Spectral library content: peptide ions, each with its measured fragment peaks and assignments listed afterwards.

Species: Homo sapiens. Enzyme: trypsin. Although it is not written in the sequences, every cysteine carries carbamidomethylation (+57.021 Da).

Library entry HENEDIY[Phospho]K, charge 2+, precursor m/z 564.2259
101.432, 8 / 108.721, 6 / 111.005, 8 / 125.513, 7 / 133.679, 5 / 142.044, 5 /
159.742, 6 / 166.140, 6 / 166.169, 8 / 170.984, 6 / 189.168, 5 / 190.123, 13 /
290.739, 5 / 332.165, 9 / 356.126, 26 / 379.788, 6 / 393.106, 14 / 398.214, 6 /
398.583, 7 / 415.234, 35 / 429.799, 6 / 434.118, 5 / 482.195, 33 / 491.988, 6 /
503.231, 27 = y3 / 513.270, 35 / 522.597, 6 / 523.136, 36 / 546.209, 50 / 554.153, 38 /
624.929, 15 / 625.219, 100 = b5 / 626.253, 15 / 654.075, 7 / 702.028, 7 / 706.351, 9 /
733.327, 42 / 738.295, 59 / 738.306, 30 = b6 / 739.318, 31 / 779.939, 13 / 861.342, 41 = y6 /
892.396, 37 / 978.462, 8 / 989.252, 9 / 990.382, 15 = y7 / 1080.885, 6 / 1147.362, 6 /
1158.199, 6 / 1207.478, 5 / 1211.447, 10 / 1336.580, 8 / 1382.058, 6 / 1609.599, 6 /
1629.187, 7
Estimated confidence: 95%